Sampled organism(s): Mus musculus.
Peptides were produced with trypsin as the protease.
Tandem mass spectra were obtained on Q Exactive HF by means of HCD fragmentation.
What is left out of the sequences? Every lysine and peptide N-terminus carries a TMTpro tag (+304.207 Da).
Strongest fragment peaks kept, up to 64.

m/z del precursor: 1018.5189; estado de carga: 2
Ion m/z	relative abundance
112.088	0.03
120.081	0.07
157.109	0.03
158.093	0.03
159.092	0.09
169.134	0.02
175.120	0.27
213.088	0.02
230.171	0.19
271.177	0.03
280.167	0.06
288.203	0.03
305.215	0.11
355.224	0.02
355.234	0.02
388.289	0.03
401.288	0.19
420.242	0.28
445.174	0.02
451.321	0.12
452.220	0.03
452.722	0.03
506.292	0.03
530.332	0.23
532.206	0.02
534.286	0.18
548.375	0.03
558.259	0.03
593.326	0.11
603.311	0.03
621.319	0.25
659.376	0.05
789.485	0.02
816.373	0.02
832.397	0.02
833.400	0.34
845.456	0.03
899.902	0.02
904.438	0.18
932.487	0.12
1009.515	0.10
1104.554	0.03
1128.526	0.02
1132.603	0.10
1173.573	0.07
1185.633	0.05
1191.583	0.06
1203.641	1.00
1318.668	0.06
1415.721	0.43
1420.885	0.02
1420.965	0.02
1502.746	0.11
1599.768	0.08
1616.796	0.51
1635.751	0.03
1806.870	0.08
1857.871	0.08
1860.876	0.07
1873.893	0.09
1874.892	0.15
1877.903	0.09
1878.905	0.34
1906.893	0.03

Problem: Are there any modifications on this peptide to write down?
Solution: None.

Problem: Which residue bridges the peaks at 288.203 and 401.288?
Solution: The residue matching the gap of 113.085 is leucine or isoleucine (L/I), residue mass 113.084.

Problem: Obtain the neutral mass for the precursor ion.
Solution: The neutral mass is 2035.023 Da, from (m/z − 1.00728) × 2.

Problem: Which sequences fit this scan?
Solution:
1. DNSPDALSSWEELLR, high

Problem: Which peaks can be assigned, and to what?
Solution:
| m/z | ion |
|---|---|
| 112.088 | imm R-NH3 |
| 157.109 | y1-H2O |
| 158.093 | y1-NH3 |
| 159.092 | imm W |
| 175.120 | y1 |
| 213.088 | int. PD |
| 271.177 | y2-NH3 |
| 288.203 | y2 |
| 305.215 | cleaved tag |
| 401.288 | y3 |
| 420.242 | b1 |
| 445.174 | int. WEE |
| 506.292 | a2 |
| 530.332 | y4 |
| 532.206 | int. SWEE |
| 534.286 | b2 |
| 558.259 | int. WEEL |
| 593.326 | a3 |
| 603.311 | b3-H2O |
| 621.319 | b3 |
| 659.376 | y5 |
| 816.373 | b5-NH3 |
| 833.400 | b5 |
| 845.456 | y6 |
| 904.438 | b6 |
| 932.487 | y7 |
| 1009.515 | prec-H2O²⁺ |
| 1104.554 | b8 |
| 1132.603 | y9 |
| 1173.573 | b9-H2O |
| 1185.633 | y10-H2O |
| 1191.583 | b9 |
| 1203.641 | y10 |
| 1318.668 | y11 |
| 1415.721 | y12 |
| 1502.746 | y13 |
| 1599.768 | y14-NH3 |
| 1616.796 | y14 |
| 1635.751 | b12 |